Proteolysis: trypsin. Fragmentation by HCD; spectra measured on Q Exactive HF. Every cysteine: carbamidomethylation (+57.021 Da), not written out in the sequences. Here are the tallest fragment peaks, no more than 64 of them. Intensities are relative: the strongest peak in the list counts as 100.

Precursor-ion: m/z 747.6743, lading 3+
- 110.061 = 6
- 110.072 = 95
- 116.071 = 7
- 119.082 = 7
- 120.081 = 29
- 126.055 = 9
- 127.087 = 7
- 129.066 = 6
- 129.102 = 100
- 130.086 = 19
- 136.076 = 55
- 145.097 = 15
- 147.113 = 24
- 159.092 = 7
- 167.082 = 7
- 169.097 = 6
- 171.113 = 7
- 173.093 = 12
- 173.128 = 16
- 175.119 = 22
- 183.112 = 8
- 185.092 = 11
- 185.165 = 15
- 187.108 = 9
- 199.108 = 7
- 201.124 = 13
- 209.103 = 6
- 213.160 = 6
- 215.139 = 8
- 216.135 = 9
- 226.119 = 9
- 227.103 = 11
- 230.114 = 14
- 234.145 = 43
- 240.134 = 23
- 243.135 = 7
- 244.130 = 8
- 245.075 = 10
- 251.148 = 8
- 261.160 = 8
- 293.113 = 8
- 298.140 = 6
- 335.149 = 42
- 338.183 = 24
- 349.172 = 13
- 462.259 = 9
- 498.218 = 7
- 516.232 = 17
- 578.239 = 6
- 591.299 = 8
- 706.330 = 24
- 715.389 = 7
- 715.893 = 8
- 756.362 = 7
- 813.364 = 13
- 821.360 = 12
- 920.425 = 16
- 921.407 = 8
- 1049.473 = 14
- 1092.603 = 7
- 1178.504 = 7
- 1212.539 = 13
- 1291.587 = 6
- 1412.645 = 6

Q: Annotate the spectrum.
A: 110.072 -> H immonium, 116.071 -> a(1), 129.102 -> y(1)-H2O, 130.086 -> y(1)-NH3, 147.113 -> y(1), 216.135 -> y(2)-H2O, 234.145 -> y(2), 298.140 -> b(5)-H2O^2+, 349.172 -> y(3), 462.259 -> y(4), 498.218 -> b(4)-H2O, 516.232 -> b(4), 591.299 -> y(5), 706.330 -> y(6), 813.364 -> b(7), 920.425 -> y(8), 1049.473 -> y(9), 1178.504 -> y(10), 1291.587 -> y(11)

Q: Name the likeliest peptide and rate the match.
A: (ac)-TEKDPEAHLEEDVDELDSK (0.99)